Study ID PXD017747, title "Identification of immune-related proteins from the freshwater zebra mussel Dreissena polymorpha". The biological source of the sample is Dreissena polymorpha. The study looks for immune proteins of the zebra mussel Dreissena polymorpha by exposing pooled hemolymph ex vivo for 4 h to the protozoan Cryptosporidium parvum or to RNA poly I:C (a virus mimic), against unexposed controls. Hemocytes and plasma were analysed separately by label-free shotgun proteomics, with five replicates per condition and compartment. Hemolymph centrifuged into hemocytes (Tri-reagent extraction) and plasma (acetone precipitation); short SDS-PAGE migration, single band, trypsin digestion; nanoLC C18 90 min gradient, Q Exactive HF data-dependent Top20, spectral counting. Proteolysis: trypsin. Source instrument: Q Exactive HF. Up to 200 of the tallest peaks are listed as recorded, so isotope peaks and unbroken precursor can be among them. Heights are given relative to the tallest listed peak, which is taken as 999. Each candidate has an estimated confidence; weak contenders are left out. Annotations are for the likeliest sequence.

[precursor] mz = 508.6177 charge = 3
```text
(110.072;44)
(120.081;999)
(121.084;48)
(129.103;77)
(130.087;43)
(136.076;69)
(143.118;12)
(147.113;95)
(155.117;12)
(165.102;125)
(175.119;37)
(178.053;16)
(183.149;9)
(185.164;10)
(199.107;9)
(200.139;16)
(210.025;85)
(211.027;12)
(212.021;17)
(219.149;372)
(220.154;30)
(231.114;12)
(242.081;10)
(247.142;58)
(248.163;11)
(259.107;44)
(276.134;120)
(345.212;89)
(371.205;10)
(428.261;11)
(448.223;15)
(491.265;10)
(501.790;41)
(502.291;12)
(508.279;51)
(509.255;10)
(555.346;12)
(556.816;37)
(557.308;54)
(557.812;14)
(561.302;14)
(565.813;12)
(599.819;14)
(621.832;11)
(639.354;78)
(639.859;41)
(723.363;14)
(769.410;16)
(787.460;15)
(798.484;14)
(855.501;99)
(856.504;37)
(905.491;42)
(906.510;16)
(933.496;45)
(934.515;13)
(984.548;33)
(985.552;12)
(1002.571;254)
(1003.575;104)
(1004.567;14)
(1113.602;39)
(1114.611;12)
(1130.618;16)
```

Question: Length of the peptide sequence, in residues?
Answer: It has 13 residues.

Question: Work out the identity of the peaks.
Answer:
147.113	y1
248.163	y2
345.212	y3
555.346	y5
798.484	y7
855.501	y8
428.261	y8++
1002.571	y9
501.790	y9++
1130.618	y10
565.813	y10++
639.354	y11++
247.142	b2
129.103	y1-H2O
130.087	y1-NH3
984.548	y9-H2O
1113.602	y10-NH3
556.816	y10-H2O++
557.308	y10-NH3++
219.149	a2
199.107	PT internal
276.134	FQ internal
120.081	imm. F
121.084	imm. F M+1
220.154	a2 M+1
502.291	y9++ M+1
557.812	y10-NH3++ M+1
639.859	y11++ M+1
856.504	y8 M+1
985.552	y9-H2O M+1
1003.575	y9 M+1
1114.611	y10-NH3 M+1

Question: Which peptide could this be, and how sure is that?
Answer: FVFQFGSRPLPTK
Estimated probability: 0.99

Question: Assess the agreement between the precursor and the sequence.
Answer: Referenced to the computed m/z of 508.6172, the error is +1.1 ppm.

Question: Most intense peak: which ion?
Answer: m/z 120.081 is labelled imm. F, which refers to the immonium ion of phenylalanine.